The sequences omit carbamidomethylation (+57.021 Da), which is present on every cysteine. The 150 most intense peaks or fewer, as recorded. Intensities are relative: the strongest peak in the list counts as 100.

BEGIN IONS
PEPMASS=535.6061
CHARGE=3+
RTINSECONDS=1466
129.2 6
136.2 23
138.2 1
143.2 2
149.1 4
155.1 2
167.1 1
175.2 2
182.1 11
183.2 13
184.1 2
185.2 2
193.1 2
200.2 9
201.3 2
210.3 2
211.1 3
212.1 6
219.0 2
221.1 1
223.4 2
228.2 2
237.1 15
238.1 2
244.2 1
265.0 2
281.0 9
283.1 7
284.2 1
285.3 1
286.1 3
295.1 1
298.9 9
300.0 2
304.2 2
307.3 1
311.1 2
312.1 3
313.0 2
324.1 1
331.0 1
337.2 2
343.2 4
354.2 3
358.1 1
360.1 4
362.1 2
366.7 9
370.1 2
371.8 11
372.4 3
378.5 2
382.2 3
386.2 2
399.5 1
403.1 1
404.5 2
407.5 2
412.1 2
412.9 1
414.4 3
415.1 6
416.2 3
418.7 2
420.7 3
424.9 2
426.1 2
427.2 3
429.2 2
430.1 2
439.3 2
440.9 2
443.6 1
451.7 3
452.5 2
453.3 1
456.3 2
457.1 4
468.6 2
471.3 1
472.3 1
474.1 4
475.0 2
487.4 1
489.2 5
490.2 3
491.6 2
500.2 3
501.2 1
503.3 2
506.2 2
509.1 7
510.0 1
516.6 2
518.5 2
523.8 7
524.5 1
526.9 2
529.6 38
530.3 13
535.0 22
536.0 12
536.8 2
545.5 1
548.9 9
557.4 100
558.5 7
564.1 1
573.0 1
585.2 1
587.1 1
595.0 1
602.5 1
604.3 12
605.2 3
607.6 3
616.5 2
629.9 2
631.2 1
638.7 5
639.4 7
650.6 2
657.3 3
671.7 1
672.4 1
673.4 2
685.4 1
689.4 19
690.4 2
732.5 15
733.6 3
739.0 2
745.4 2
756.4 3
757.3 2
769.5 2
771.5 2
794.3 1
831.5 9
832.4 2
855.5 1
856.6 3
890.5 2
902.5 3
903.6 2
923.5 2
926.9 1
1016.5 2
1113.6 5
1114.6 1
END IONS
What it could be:
- QVTYPNAVKDEQGR: confident, 99%
Mods: none
Intensity explained: 41%
Bond coverage: 9 of 13
Organism: Methylorubrum extorquens
Assignments: 136.2 is immonium Y, 200.2 is a2, 211.1 is b2-17, 228.2 is b2, 311.1 is b3-18, 360.1 is y3, 366.7 is y6^2, 489.2 is y4, 529.6 is prec-18^3, 557.4 is y10^2, 604.3 is y5, 605.2 is y5 isotope, 689.4 is y12^2, 732.5 is y6, 733.6 is y6 isotope, 739.0 is y13^2, 831.5 is y7, 832.4 is y7 isotope, 902.5 is y8, 903.6 is y8 isotope, 1113.6 is y10, 1114.6 is y10 isotope

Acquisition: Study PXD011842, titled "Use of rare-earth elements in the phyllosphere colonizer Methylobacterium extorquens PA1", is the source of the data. The sample was prepared from Methylorubrum extorquens PA1. The sample: strain: PA1; material: bacterial cells. The protease used was trypsin. Mass spectrometer Orbitrap Fusion, fragmentation HCD. Expect fragment mass errors of up to 0.5 m/z.